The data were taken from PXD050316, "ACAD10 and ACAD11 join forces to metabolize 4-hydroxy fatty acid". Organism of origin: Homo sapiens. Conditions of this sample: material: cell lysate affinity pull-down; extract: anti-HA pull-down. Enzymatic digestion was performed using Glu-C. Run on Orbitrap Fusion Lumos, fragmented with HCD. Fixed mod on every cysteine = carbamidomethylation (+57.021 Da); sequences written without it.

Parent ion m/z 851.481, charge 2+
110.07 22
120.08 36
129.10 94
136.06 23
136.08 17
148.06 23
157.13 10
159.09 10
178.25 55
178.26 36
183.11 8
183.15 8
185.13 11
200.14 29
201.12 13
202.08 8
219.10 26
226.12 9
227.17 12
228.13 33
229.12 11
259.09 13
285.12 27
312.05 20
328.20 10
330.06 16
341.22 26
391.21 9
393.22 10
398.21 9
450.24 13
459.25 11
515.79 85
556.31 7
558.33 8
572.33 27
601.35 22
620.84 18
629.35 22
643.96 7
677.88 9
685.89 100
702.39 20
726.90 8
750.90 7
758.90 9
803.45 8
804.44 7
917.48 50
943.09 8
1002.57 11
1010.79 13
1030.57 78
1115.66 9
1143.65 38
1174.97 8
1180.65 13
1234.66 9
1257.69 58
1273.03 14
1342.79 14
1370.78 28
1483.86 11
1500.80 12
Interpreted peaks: y1 +E (148.06), y2 +A (219.10), b3 +RFS (391.21), b5 +PL (601.35), b6 +T (702.39), b7 +T (803.45), b8 +N (917.48), b8++ (459.25), b9 +L (1030.57), b9++ (515.79), b10 +I (1143.65), b10++ (572.33), b11 +N (1257.69), b11++ (629.35), b12 +L (1370.78), b12++ (685.89), b13 +L (1483.86), b7-H2O++ (393.22), b8-H2O++ (450.24), b11-NH3++ (620.84), a9 (1002.57), a10 (1115.66), a12 (1342.79), internal LA-CO (157.13), internal LA (185.13), internal NL-CO (200.14), internal LI (227.17), internal NL (228.13), internal NLI (341.22), imm(F) (120.08)
Ranking:
- RFSPLTTNLINLLAE	confident
Theoretical neutral mass: 1700.9461 Da | Observed mass: 1700.947 Da | Residues the ladder does not order: R1-S3, P4-L5